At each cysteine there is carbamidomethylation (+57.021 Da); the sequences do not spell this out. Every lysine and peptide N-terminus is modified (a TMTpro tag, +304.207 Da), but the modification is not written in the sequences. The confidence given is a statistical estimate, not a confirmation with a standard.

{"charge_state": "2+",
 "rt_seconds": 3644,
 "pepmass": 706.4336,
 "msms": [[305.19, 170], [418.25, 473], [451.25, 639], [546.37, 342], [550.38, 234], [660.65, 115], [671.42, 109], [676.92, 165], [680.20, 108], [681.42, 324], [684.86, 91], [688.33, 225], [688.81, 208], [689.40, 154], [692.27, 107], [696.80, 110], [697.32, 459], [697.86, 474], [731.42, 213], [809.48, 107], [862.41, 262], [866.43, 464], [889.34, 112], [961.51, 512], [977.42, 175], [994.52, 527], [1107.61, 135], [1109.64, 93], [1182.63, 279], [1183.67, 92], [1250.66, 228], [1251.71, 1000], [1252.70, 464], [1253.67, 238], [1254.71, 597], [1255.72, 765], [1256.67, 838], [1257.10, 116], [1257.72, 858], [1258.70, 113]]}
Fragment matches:
- 451.25: y1
- 550.38: y2
- 681.42: y3
- 809.48: y5
- 866.43: y6
- 994.52: y7
- 418.25: b1
- 546.37: b2
- 731.42: b5
- 862.41: b6
- 961.51: b7
- 977.42: y7-NH3
- 697.86: parent-H2O^2
Match: LQGGAMVK
Conf.: confident
Chemical formula: C50[13C]14H112N12[15N]4O16S
Theoretical neutral mass: 1410.8514 Da
Share of listed intensity explained: 37%
Bonds covered: 6 of 7
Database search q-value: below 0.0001
Source protein: L-arabinose-binding periplasmic protein AraF (KY5_6183, A0A291QHL6)
Residues: 151-158
Order taken from the database: G4-A5

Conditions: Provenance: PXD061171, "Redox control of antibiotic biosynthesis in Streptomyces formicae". The sample under study is from Streptomyces formicae. Conditions of this sample: material: whole-cell biomass; medium: SFM agar; time: 5 days growth. Digested with trypsin. Instrument: Orbitrap Eclipse (fragmentation by CID). The fragment scans are low resolution (about ±0.5 m/z).